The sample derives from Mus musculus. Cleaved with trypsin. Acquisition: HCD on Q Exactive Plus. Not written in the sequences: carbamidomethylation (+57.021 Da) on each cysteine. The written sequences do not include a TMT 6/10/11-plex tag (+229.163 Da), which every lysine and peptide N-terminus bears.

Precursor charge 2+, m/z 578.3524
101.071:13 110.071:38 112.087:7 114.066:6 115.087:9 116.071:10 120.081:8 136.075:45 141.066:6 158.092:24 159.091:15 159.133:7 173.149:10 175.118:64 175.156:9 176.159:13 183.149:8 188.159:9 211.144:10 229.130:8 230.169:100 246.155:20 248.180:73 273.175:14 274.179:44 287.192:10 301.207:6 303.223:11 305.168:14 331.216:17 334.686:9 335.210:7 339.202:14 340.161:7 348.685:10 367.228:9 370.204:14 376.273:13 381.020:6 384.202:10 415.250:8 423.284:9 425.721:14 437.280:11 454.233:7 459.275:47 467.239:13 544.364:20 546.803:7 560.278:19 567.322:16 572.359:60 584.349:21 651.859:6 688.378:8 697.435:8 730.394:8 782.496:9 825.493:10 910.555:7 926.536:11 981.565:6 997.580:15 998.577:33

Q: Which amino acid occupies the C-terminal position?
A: Arginine, R.

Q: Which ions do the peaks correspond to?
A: {"y1": 175.118, "y2": 246.155, "y5": 584.349, "y6": 697.435, "y7": 825.493, "b1": 331.216, "b2": 459.275, "b3": 572.359, "b5": 782.496, "b6": 910.555, "y1-NH3": 158.092, "y2-NH3": 229.130, "y5-NH3": 567.322, "a1": 303.223, "a3": 544.364, "int(QIP)": 339.202, "imm Q": 101.071, "imm R-NH3": 112.087, "intact tag": 230.169}

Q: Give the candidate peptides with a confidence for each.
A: TQIPLQAR (99%)

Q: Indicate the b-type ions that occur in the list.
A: b1, b2, b3, b5 and b6.